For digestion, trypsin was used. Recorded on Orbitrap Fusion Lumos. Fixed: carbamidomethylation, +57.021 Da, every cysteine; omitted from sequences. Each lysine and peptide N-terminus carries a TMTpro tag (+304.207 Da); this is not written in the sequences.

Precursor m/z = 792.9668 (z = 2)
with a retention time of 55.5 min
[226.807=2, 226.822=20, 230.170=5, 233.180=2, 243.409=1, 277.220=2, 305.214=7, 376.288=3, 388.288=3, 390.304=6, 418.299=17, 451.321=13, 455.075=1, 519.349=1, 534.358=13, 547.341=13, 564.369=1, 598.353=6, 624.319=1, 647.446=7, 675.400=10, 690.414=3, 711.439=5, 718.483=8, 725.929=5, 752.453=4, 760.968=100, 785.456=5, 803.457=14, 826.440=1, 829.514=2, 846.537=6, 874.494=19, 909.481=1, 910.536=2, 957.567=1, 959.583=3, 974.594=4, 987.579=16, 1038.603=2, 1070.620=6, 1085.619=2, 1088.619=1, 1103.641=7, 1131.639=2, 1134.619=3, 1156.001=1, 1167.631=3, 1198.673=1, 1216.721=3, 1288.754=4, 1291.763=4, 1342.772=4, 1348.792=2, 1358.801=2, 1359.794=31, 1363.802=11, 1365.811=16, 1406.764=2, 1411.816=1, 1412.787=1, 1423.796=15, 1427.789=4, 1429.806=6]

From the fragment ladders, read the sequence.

The precursor ion at m/z 792.9668 carries charge 2+, so its neutral mass is 1583.919 Da.

The y-ion series, read from the C-terminus, with a start of 19.018 (water plus a proton):
y1 451.321: +432.303 = K(+304.21)
y2 598.353: +147.032 = M(+15.99)
y3 711.439: +113.086 = L/I
y5 910.536: +199.097 = a gap, perhaps A + Q
y6 1038.603: +128.067 = Q
y7 1167.631: +129.028 = E
The whole peptide (MH+) lies 417.30 above the last y ion, matching L/I with the terminal +304.21

b series, read from the N-terminus, beginning at a proton (1.007):
b1 418.299: +417.292 = L/I with the terminal +304.21
b2 547.341: +129.042 = E
b3 675.400: +128.059 = Q
b4 803.457: +128.057 = Q
b5 874.494: +71.037 = A
b6 987.579: +113.085 = L/I
b7 1134.619: +147.040 = M(+15.99)
Interval from the last b ion to the full peptide (MH+ less H2O): 432.30 = K(+304.21)

The matching peptide is LEQQALM[+15.9949]K; 1583.920 Da is its calculated mass. Note that the steps do not separate L from I.

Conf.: high
Ions assigned: tag ion (305.214); a1 (390.304); b1 (418.299); y1 (451.321); a2 (519.349); y2-CH4SO (534.358); b2 (547.341); y2 (598.353); b3 (675.400); y3 (711.439); y4-CH4SO (718.483); precursor-CH4SO++ (760.968); b4 (803.457); y5-CH4SO (846.537); b5 (874.494); y5 (910.536); a6 (959.583); y6-CH4SO (974.594); b6 (987.579); y6 (1038.603); b7-CH4SO (1070.620); y7-CH4SO (1103.641); b7 (1134.619); y7 (1167.631)